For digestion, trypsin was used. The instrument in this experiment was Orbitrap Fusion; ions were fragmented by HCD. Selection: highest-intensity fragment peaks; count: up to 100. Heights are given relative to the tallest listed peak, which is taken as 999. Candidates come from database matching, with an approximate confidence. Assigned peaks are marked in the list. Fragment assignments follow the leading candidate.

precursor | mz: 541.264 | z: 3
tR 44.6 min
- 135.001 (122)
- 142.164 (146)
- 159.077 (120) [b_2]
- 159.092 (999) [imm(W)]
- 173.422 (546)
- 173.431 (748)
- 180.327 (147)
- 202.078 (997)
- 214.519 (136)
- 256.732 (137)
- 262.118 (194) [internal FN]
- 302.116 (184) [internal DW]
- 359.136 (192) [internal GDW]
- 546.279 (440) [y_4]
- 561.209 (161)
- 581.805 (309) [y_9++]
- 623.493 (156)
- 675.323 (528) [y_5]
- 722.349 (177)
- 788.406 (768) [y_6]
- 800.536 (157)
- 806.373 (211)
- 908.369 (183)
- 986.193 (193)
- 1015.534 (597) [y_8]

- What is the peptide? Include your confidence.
  TGDWFNILEHYAR
Certainty: 99%

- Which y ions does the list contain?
  y4, y5, y6, y8 and y9.